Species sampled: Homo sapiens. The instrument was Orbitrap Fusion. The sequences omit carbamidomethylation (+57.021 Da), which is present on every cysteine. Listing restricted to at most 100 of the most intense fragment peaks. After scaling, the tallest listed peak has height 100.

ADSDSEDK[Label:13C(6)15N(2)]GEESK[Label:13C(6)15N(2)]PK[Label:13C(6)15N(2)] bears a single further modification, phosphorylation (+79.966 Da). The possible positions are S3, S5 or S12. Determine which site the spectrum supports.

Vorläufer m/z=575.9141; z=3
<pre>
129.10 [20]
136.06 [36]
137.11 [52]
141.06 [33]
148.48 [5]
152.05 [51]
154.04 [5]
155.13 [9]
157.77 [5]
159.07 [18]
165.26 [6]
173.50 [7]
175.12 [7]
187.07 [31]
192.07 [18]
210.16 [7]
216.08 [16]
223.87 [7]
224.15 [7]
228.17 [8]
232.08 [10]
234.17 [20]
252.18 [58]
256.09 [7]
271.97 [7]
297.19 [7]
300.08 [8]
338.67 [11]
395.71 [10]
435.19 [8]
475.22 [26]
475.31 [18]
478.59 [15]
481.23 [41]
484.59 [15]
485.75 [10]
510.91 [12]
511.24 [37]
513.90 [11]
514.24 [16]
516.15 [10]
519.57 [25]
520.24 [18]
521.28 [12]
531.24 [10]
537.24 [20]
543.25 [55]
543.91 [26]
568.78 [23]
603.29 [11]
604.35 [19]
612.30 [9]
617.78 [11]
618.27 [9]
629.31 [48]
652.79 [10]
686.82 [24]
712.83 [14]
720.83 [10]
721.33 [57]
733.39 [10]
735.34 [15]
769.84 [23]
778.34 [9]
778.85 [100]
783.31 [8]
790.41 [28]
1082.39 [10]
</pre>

The modification must be on S3, not on S5, to fit y11^2+ at 629.31 and y12^2+ at 686.82. The observation of y11^2+ at 629.31, y12^2+ at 686.82 and y7 at 790.41 is consistent with S3 and inconsistent with S12. Site = S3; peptide = ADS[Phospho]DSEDK[Label:13C(6)15N(2)]GEESK[Label:13C(6)15N(2)]PK[Label:13C(6)15N(2)].

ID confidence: 0.98
Explained peaks:
155.13,y1
252.18,y2
475.31,y4
604.35,y5
733.39,y6
790.41,y7
395.71,y7^2+
521.28,y9^2+
629.31,y11^2+
686.82,y12^2+
187.07,b2
137.11,y1-H2O
234.17,y2-H2O
721.33,y13-H3PO4^2+
778.85,y14-H3PO4^2+
256.09,b3-H3PO4
159.07,a2
543.25,parent-H3PO4^3+